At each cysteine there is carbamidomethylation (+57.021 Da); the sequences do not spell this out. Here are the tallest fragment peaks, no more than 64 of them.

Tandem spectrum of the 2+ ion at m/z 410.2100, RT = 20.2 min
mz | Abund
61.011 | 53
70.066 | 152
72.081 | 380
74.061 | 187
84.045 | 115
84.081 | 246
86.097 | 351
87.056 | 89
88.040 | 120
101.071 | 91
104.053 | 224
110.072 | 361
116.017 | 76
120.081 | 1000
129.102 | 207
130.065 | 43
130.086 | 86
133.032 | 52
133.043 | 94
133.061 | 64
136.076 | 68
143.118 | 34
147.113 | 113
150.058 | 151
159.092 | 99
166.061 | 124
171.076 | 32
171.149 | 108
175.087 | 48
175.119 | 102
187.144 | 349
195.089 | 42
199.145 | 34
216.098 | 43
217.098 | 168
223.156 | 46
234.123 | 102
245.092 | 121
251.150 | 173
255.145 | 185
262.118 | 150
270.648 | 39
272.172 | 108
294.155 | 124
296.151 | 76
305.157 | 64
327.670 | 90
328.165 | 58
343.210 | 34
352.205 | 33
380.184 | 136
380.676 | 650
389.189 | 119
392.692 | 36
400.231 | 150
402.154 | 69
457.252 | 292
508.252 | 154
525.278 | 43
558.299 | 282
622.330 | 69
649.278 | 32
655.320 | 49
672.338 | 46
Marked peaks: 175.119 y1 +R, 272.172 y2 +P, 343.210 y3 +A, 400.231 y4 +G, 457.252 y5 +G, 558.299 y6 +T, 672.338 y7 +N, 262.118 b2 +FN, 255.145 y2-NH3, 270.648 y6-H2O++, 655.320 y7-NH3, 327.670 y7-H2O++, 328.165 y7-NH3++, 245.092 b2-NH3, 234.123 a2, 216.098 internal TGG, 70.066 imm. P, 74.061 imm. T, 87.056 imm. N, 120.081 imm. F
Match: FNTGGAPR - almost certain
PTMs: none | Chemical formula: C35H54N12O11 | Calculated monoisotopic mass: 818.4035 Da | Precursor mass error: +2.4 ppm | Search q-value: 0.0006 | From protein: Multifunctional protein CAD (CAD, P27708) | Species: Homo sapiens | Precursor neutral mass: 818.405 Da

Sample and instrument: The sample was sourced from Homo sapiens. Recorded for this sample: strain: HEK293T; material: cell lysate; genotype: overexpression of Flag-tagged CAD; treatment: HSV-1 infection. The protease used was trypsin. The measurements used Q Exactive as the mass spectrometer and HCD for fragmentation.